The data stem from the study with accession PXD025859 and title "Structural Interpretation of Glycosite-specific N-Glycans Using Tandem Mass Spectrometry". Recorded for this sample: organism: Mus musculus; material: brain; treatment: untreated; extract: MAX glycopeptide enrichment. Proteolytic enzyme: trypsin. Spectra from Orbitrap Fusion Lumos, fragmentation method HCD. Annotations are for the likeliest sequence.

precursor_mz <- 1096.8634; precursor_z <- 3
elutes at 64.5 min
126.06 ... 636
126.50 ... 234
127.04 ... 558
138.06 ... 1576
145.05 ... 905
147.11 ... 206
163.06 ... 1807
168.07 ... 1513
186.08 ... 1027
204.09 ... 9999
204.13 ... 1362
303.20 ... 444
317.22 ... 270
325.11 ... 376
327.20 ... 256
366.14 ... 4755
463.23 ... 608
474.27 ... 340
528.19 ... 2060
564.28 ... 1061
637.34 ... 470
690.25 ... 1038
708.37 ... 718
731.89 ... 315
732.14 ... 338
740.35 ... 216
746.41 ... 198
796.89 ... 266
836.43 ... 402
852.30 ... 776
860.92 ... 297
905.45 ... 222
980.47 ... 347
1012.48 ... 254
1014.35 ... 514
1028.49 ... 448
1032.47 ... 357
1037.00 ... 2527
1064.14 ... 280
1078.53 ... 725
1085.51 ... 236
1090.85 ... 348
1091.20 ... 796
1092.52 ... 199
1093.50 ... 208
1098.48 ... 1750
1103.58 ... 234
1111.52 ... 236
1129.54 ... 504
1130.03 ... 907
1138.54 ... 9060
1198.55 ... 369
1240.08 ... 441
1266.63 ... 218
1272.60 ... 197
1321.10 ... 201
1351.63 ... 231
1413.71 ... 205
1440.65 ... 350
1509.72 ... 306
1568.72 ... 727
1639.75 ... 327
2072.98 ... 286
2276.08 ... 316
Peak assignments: 147.11 y1; 317.22 y3; 740.35 b14^2; 746.41 y7; 796.89 b15^2; 860.92 b16^2; 905.45 y16^2; 1090.85 p-H2O^3; 1093.50 b20^2; 1098.48 b10; 1266.63 y11; 1351.63 b13; 1413.71 y26^2
Putative peptide: FEGEPATHTQPGVQLQSNTYDLQ(deam)ESNVGLK 45%; or FEGEPATHTQPGVQLQSN(deam)TYDLQESNVGLK 15%; or none of these 40%
Neutral mass: 3287.568 Da